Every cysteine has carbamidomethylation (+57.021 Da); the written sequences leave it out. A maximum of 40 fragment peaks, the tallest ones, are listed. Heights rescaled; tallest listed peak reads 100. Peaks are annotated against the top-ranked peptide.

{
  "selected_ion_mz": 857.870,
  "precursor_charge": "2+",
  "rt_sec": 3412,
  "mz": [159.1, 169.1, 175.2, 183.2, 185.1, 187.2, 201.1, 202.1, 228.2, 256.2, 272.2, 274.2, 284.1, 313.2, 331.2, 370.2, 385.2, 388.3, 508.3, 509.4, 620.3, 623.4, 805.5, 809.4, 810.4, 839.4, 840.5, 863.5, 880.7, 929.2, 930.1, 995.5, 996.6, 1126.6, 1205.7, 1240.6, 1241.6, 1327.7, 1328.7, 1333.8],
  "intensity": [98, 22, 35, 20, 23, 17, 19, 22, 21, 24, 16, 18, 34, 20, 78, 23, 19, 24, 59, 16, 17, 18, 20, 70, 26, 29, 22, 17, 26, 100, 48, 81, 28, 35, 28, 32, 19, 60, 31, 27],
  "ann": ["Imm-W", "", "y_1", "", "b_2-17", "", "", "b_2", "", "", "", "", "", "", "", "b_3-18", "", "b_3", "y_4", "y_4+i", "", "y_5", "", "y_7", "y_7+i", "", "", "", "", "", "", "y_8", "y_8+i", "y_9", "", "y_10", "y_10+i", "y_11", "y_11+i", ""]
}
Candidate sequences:
  NSWSNMWGEDGYIR (0.99)
Theoretical neutral mass: 1713.7206 Da
Share of listed intensity explained: 52%
Bond coverage: 9 of 13
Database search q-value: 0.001
Precursor neutral mass: 1713.725 Da

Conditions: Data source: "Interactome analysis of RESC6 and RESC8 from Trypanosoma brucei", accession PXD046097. The sample was taken from Trypanosoma brucei. Conditions of this sample: strain: procyclic form 29-13; material: mitochondrial extract; extract: streptavidin pulldown of biotinylated proteins; genotype: RESC8-TurboID, RESC14 RNAi. Protein cleavage by trypsin. Note that the data were acquired on Orbitrap Fusion Lumos with HCD fragmentation. Fragment tolerance: 0.5 m/z.